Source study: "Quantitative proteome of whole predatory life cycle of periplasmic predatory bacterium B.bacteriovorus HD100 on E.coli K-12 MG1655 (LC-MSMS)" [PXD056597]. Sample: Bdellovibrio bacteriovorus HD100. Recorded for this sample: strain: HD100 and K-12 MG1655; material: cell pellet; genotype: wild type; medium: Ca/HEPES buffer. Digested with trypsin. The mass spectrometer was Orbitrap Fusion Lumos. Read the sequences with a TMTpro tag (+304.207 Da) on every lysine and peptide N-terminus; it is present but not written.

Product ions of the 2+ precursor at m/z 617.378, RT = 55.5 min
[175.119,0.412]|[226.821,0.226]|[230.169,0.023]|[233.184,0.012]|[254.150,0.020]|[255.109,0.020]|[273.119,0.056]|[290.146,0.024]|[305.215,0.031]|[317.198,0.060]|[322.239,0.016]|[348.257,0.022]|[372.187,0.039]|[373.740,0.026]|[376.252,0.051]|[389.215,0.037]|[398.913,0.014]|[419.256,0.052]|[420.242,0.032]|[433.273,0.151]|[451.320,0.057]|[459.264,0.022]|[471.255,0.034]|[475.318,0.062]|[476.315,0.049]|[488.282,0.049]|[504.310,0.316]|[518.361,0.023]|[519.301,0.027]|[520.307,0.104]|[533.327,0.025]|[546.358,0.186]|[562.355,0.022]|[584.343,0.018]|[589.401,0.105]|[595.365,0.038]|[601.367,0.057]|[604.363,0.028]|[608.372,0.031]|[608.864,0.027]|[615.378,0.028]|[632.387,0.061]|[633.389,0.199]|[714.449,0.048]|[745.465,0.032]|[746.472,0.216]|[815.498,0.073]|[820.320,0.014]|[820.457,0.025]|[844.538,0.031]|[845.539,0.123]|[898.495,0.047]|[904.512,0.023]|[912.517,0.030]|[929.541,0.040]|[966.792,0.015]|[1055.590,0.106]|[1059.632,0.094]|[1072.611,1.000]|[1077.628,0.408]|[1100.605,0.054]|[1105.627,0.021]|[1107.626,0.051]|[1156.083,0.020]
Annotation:
y1: 175.119
y2-NH3: 273.119
y2: 290.146
cleaved tag: 305.215
y3-NH3: 372.187
y3: 389.215
b1: 419.256
y4-NH3: 471.255
y4: 488.282
b2: 520.307
y5-NH3: 584.343
y5: 601.367
precursor-H2O++: 608.372
precursor-NH3++: 608.864
b3-H2O: 615.378
b3: 633.389
y6: 714.449
b4: 746.472
y7: 815.498
b5: 845.539
b7: 1059.632
Call: NTIIVVDR
Certainty: 0.99
PTMs: only the fixed ones | Chemical formula: C48[13C]7H97N13[15N]2O16 | Calculated monoisotopic mass: 1232.7413 Da | Explained intensity: 33% | Protein: Biosynthetic arginine decarboxylase (speA, Q6MQU4) | Observed mass: 1232.741 Da